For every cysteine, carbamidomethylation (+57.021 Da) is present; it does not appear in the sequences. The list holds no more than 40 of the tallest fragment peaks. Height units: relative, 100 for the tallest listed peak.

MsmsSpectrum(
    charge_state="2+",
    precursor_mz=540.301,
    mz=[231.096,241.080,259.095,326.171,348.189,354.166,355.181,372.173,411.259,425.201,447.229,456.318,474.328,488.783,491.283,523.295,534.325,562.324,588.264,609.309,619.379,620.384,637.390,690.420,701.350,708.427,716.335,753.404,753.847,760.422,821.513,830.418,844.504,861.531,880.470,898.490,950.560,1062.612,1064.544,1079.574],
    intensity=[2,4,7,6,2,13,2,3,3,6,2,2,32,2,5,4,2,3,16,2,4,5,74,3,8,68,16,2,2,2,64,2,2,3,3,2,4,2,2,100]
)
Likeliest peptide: EELAYLK[+86.0368]K, probable, 85%
Calculated mass: 1078.5910 Da | Explained intensity: 65% | Bonds covered: 5 of 7 | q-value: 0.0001 | Precursor neutral mass: 1078.587 Da | Order taken from the database: L6-K8
Annotated peaks: 474.328 y3+, 637.390 y4+, 708.427 y5+, 821.513 y6+, 411.259 y6++, 950.560 y7+, 259.095 b2+, 372.173 b3+, 456.318 y3-H2O+, 619.379 y4-H2O+, 241.080 b2-H2O+, 354.166 b3-H2O+, 425.201 b4-H2O+, 588.264 b5-H2O+, 701.350 b6-H2O+, 231.096 a2+, 348.189 int. LAY, 491.283 int. YLK[+86.0368], 562.324 int. AYLK[+86.0368]

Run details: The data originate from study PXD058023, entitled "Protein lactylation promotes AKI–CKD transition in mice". The sample originates from Mus musculus. Digestion was done with trypsin. MS instrument: timsTOF Pro. Note that fragments of known charge are reported as if singly charged.